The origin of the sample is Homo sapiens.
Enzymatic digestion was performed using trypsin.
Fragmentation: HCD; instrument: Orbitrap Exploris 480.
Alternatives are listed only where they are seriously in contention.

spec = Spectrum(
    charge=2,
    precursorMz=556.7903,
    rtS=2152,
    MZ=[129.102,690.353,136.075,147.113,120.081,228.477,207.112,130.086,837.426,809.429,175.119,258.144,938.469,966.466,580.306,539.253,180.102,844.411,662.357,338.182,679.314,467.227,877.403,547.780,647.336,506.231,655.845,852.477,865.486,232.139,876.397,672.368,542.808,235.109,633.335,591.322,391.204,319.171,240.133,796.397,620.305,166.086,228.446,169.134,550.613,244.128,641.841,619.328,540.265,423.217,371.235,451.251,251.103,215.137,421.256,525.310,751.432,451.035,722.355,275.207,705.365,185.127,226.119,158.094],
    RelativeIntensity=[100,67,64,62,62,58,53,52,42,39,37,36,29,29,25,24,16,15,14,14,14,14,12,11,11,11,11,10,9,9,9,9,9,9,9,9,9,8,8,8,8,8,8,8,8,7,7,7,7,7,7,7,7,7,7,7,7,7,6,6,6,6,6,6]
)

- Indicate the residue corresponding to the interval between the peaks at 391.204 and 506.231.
  It works out to 115.027, which fits aspartate (D) (residue mass 115.027).

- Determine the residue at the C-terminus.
  Residue: lysine (K).

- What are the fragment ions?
  120.081 (imm(F)); 129.102 (y1-H2O+); 130.086 (y1-NH3+); 136.075 (imm(Y)); 147.113 (y1+); 207.112 (a2+); 235.109 (b2+); 258.144 (y2-H2O+); 391.204 (b3+); 423.217 (y3+); 506.231 (b4+); 547.780 (prec-H2O++); 591.322 (a5+); 619.328 (b5+); 662.357 (a6+); 690.353 (b6+); 809.429 (a7+); 837.426 (b7+); 938.469 (a8+); 966.466 (b8+)

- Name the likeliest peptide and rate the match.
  {"AYRDLAFEK": 0.99}
Apparently also in the isolation window: IAVHPDYQGM[+15.9949]GYGSR (3+, m/z 556.26): 175.119 (y1+); 185.127 (b2+); 319.171 (y3+); 421.256 (b4+); 539.253 (y5+); 633.335 (b6+); 796.397 (b7+)